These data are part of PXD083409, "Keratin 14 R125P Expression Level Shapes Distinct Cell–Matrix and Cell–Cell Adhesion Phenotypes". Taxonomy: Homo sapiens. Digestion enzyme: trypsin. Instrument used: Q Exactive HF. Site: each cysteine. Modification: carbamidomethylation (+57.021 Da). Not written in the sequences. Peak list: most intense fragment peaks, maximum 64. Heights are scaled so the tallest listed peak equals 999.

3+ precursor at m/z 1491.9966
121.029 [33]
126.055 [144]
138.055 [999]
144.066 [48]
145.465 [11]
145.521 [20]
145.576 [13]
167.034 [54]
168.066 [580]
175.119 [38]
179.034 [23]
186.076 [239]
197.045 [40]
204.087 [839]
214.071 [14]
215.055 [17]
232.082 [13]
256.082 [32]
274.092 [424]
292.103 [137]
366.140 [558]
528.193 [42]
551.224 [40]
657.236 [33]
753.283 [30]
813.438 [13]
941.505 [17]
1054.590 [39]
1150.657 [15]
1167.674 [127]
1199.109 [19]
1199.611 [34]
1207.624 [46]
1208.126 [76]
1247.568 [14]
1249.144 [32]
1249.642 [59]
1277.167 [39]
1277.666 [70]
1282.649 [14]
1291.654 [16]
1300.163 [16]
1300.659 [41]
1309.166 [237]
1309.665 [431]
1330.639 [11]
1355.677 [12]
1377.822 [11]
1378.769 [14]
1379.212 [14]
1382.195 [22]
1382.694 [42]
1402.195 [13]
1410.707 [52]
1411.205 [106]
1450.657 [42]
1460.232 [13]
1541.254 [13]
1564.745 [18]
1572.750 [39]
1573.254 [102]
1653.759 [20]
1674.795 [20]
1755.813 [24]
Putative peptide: KIESINQQLLPLGN[+2059.7349]ISDNM[+15.9949]DR
Assignment confidence: very likely, 90%
Modifications: an N-glycan of composition HexNAc4Hex5Fuc1NeuAc1 on N14 and oxidation on M19 | Molecular formula: C180H301N35O93S | Theoretical neutral mass: 4472.9621 Da | Error: +1.3 ppm | Matched intensity: 85% | Backbone bonds with an ion: 8 of 20 | From protein: Laminin subunit alpha-3 (LAMA3, Q16787) | Taxon: Homo sapiens | Measured neutral mass: 4472.968 Da | Residues the ladder does not order: K1-Q8, P11-L12, G13-I15, S16-D17, N18-M19
Explained peaks: 138.06 = oxonium HexNAc fragment, 144.07 = oxonium HexNAc fragment, 145.58 = y2(2+), 168.07 = oxonium HexNAc-2H2O, 175.12 = y1, 186.08 = oxonium HexNAc-H2O, 204.09 = oxonium HexNAc, 274.09 = oxonium NeuAc-H2O, 292.10 = oxonium NeuAc, 366.14 = oxonium HexHexNAc, 528.19 = oxonium Hex2HexNAc, 551.22 = y4, 657.24 = oxonium HexHexNAcNeuAc, 753.28 = y6, 941.51 = b8, 1054.59 = b9, 1150.66 = b10-NH3, 1167.67 = b10, 1207.62 = Y0(2+), 1208.13 = Y0(2+) iso1, 1247.57 = y11, 1309.17 = Y1(2+), 1309.67 = Y1(2+) iso1, 1377.82 = b12, 1382.20 = Y1+Fuc(2+), 1382.69 = Y1+Fuc(2+) iso1, 1410.71 = Y2(2+), 1411.21 = Y2(2+) iso1, 1572.75 = Y4(2+), 1573.25 = Y4(2+) iso1